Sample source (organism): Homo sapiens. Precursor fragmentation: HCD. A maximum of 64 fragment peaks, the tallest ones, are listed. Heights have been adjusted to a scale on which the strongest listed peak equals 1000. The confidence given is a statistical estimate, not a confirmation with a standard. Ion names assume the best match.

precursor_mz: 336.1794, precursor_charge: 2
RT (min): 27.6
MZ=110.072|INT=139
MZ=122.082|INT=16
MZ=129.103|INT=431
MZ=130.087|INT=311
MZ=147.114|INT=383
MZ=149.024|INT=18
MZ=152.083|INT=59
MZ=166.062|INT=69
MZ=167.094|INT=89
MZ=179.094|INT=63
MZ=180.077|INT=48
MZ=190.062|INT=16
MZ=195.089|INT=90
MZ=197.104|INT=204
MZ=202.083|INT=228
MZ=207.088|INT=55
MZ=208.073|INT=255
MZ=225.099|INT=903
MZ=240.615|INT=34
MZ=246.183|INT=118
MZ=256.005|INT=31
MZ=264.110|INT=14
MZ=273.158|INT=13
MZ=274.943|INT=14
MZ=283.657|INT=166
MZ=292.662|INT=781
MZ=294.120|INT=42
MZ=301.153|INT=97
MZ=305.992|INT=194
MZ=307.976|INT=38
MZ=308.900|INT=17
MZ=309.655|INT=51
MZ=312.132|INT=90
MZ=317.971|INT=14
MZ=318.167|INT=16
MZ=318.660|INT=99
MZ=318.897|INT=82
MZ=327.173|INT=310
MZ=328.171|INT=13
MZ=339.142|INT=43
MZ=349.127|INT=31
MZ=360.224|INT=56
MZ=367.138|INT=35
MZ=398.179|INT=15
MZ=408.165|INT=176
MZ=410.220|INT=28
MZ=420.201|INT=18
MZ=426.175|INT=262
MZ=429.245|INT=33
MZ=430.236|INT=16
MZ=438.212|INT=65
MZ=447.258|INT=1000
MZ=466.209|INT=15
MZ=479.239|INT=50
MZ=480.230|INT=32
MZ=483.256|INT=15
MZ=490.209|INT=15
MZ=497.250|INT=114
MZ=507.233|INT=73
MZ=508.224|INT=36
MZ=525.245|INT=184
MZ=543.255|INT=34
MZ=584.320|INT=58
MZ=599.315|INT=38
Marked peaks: y1 +K at 147.114, y2 +V at 246.183, y3 +N at 360.224, y4 +S at 447.258, y5 +H at 584.320, y5^2 at 292.662, b2 +SH at 225.099, b3 +S at 312.132, b4 +N at 426.175, b5 +V at 525.245, y1-H2O at 129.103, y1-NH3 at 130.087, y4-H2O at 429.245, y4-NH3 at 430.236, y5-H2O^2 at 283.657, b2-H2O at 207.088, b3-H2O at 294.120, b4-H2O at 408.165, b5-H2O at 507.233, a2 at 197.104, a4 at 398.179, a5 at 497.250, prec-H2O^2 at 327.173, SN internal at 202.083, SNV internal at 301.153, HSN internal at 339.142, HSNV internal at 438.212, immonium H at 110.072
What it could be:
1) SHSNVK: 98%
PTMs: none; Elemental formula: C27H46N10O10; Mass error: +6.6 ppm; Intensity explained: 79%; Residues whose order the peaks leave open: none